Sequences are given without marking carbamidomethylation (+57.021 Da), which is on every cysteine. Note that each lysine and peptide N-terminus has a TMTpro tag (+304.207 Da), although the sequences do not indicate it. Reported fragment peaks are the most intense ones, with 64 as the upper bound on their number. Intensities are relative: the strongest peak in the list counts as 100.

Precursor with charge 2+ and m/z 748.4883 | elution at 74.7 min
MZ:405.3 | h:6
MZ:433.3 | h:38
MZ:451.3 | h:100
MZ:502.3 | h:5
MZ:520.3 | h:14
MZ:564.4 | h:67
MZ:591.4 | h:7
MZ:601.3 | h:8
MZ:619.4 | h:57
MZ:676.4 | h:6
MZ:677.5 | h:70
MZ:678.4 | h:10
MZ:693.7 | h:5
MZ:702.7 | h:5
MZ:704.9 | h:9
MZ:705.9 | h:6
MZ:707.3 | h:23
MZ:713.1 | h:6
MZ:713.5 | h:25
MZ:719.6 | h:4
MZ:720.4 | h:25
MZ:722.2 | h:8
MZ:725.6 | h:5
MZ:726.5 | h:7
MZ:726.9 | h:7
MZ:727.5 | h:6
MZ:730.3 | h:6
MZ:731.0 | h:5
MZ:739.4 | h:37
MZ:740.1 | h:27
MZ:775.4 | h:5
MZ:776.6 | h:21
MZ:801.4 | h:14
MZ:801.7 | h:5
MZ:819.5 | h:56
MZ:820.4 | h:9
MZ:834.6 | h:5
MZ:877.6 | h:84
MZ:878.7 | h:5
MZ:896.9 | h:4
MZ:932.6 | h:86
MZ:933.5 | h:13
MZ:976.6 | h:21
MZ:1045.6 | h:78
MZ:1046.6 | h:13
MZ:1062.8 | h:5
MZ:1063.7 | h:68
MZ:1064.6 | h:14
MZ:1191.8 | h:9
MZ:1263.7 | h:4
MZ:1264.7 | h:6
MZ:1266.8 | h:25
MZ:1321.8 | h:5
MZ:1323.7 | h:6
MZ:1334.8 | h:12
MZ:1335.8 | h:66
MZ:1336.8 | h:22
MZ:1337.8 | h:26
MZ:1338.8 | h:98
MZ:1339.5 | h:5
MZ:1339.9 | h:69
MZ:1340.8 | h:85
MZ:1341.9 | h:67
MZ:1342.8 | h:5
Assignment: QSVTVLLK (prob. 0.99)
Calculated monoisotopic mass: 1494.9631 Da; Share of listed intensity explained: 57%; Cleavages seen: 7 of 7; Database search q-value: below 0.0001; Species: Streptomyces formicae; Neutral mass: 1494.962 Da; Stretches of unproven order: none
Fragment annotation: 405.3 is a1, 433.3 is b1, 451.3 is y1, 502.3 is b2-H2O, 520.3 is b2, 564.4 is y2, 591.4 is a3, 601.3 is b3-H2O, 619.4 is b3, 677.5 is y3, 678.4 is y3 iso1, 720.4 is b4, 739.4 is precursor-H2O++, 776.6 is y4, 801.4 is b5-H2O, 819.5 is b5, 820.4 is b5 iso1, 877.6 is y5, 878.7 is y5 iso1, 932.6 is b6, 933.5 is b6 iso1, 976.6 is y6, 1045.6 is b7, 1046.6 is b7 iso1, 1063.7 is y7, 1064.6 is y7 iso1

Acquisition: Species of origin: Streptomyces formicae. Sample conditions: material: whole-cell biomass; medium: SFM agar; time: 5 days growth. The proteins underwent trypsin digestion. The instrument was Orbitrap Eclipse, and the fragmentation method was CID. MS2 resolution: low (0.5 m/z tolerance).